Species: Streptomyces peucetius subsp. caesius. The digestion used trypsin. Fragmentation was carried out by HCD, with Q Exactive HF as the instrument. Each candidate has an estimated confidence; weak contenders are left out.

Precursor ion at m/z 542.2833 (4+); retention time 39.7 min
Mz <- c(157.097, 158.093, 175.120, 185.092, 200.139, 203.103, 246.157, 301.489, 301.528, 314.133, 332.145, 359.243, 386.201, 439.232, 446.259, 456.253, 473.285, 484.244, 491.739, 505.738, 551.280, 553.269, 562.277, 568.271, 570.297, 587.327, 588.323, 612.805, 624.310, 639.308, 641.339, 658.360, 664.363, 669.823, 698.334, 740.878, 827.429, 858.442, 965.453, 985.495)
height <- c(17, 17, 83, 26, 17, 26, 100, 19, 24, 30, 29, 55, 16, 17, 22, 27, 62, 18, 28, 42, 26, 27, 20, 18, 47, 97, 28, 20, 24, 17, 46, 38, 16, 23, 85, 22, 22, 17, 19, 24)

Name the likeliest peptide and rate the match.
1) TTEVHAFSHITGGGLANNLAR [confident]

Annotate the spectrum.
158.09 -> y1-NH3; 175.12 -> y1; 185.09 -> b2-H2O; 203.10 -> b2; 246.16 -> y2; 314.13 -> b3-H2O; 332.15 -> b3; 359.24 -> y3; 439.23 -> internal SHIT; 456.25 -> y4-NH3; 473.29 -> y4; 505.74 -> b9(2+); 553.27 -> b10-H2O(2+); 562.28 -> b10(2+); 568.27 -> b5; 570.30 -> y5-NH3; 587.33 -> y5; 612.81 -> b11(2+); 639.31 -> b6; 641.34 -> y6-NH3; 658.36 -> y6; 669.82 -> b13(2+); 698.33 -> b14(2+)

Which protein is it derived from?
Phosphoribosylformylglycinamidine cyclo-ligase (purM, A0ABY6I8B9), residues 254 to 274.

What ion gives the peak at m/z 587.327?
m/z 587.327 is identified as y5, representing the last 5 residues (NNLAR), charge 1+.